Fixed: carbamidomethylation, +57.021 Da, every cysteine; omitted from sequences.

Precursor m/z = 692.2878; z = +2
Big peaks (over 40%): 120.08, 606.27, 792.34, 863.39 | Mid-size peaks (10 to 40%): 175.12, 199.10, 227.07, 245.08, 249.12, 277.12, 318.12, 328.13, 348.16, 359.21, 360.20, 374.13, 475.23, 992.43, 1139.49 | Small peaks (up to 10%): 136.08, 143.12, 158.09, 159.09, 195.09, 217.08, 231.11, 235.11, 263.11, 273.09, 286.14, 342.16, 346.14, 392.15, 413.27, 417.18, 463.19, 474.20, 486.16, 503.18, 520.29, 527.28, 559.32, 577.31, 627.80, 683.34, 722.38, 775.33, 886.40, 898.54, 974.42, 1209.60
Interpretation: EDFEAWMDNAR (almost certain, 99%)
Formula: C59H82N16O21S; Monoisotopic mass: 1382.5561 Da; Mass error: +3.6 ppm; Matched intensity: 79%; Precursor neutral mass: 1382.561 Da
Marked peaks:
- y6, 792.34
- y7, 863.39
- immonium F, 120.08
- y5, 606.27
- b2, 245.08
- y8, 992.43
- y3, 360.20
- int. FE, 277.12
- y4, 475.23
- y1, 175.12
- y9, 1139.49
- b3-H2O, 374.13
- int. FE-CO, 249.12
- int. FEA, 348.16
- b2-H2O, 227.07
- b3, 392.15
- b4-H2O, 503.18
- immonium W, 159.09
- y8-H2O, 974.42
- int. DF-CO, 235.11
- a2, 217.08
- y1-NH3, 158.09
- int. DF, 263.11
- y6-NH3, 775.33

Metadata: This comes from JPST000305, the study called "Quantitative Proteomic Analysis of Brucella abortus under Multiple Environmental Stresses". Organism of origin: Brucella abortus. Conditions of this sample: strain: 104-M; material: cells. The protease used was trypsin. The data come from Q Exactive.